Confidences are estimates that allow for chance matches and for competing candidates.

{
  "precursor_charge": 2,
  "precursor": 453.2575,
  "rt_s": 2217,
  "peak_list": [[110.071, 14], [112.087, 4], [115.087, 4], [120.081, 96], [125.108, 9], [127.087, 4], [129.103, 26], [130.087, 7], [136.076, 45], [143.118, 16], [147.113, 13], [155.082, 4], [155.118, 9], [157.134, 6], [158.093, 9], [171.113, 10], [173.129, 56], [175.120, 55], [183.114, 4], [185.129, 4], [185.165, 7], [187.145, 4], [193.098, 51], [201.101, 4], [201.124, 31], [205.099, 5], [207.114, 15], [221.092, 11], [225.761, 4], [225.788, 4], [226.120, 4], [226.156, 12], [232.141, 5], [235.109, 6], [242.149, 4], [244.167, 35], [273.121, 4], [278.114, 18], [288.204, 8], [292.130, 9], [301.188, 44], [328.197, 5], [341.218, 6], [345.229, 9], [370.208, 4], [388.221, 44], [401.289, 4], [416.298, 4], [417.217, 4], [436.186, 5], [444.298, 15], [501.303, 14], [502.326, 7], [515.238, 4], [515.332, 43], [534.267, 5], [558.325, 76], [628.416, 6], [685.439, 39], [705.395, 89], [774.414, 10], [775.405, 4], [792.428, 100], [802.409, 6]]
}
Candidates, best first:
- LSFGISGPK - 65%
- LSFGLSGPK - 30%
The sequence fits with Ile and with Leu.
Measured neutral mass: 904.500 Da
Annotation, assuming the first:
  120.081 immonium F
  127.087 internal GP-CO
  129.103 y1-H2O+
  130.087 y1-NH3+
  143.118 internal GI-CO
  147.113 y1+
  155.082 internal GP
  171.113 internal GI
  173.129 a2+
  183.114 b2-H2O+
  201.124 b2+
  205.099 internal FG
  207.114 internal SF-CO
  226.156 y2-H2O+
  235.109 internal SF
  242.149 y5-H2O++
  244.167 y2+
  292.130 internal SFG
  301.188 y3+
  370.208 y4-H2O+
  388.221 y4+
  501.303 y5+
  558.325 y6+
  705.395 y7+
  774.414 y8-H2O+
  775.405 y8-NH3+
  792.428 y8+

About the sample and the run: The sample material stems from Triticum aestivum. Recorded for this sample: material: protoplasts; genotype: transient expression of TaSGT1-GFP; treatment: bait TaSGT1-GFP; time: 16 h after transfection; extract: immunoprecipitation eluate. Cleavage enzyme: trypsin. MS2 fragmentation method: HCD.